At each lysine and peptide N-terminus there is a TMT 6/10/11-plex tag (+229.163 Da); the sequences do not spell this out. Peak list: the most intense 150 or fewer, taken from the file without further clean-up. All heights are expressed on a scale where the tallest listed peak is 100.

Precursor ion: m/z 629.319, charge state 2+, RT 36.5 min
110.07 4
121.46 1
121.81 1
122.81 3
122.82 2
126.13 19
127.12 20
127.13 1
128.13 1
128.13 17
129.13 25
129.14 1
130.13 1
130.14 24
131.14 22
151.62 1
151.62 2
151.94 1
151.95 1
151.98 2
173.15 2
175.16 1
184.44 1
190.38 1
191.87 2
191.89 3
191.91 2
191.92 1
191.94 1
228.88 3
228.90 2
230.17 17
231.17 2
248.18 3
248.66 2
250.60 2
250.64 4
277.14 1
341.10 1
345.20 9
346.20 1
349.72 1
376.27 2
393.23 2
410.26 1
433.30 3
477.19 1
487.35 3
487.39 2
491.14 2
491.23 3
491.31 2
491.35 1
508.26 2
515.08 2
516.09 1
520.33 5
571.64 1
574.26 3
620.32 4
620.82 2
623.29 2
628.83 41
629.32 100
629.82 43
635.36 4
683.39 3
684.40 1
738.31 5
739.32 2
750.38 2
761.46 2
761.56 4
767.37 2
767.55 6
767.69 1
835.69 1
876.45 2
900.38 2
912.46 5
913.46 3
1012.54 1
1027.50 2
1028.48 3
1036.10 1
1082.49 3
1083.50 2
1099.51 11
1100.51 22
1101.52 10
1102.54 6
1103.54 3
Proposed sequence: YDDDSGK, highly likely
Calculated mass: 1256.6290 Da
Intensity explained: 59%
Bond coverage: 6 of 6
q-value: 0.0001
Precursor neutral mass: 1256.623 Da
Residues whose order the peaks leave open: none
Explained peaks:
- 629.32: precursor++
- 629.82: precursor++ M+1
- 129.13: reporter
- 130.14: reporter
- 131.14: reporter
- 127.12: reporter
- 126.13: reporter
- 230.17: intact tag
- 128.13: reporter
- 738.31: b4
- 520.33: y3
- 620.32: precursor-H2O++
- 635.36: y4
- 433.30: y2
- 623.29: b3
- 376.27: y1
- 393.23: b1
- 750.38: y5
- 231.17: intact tag M+1
- 739.32: b4 M+1
- 620.82: precursor-H2O++ M+1
- 508.26: b2
- 127.13: reporter
- 129.14: reporter
- 130.13: reporter
- 128.13: reporter

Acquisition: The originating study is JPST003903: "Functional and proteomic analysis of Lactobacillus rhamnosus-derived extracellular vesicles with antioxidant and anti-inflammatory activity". The sample was obtained from Lacticaseibacillus rhamnosus. Digestion: trypsin. Spectra were acquired by HCD fragmentation.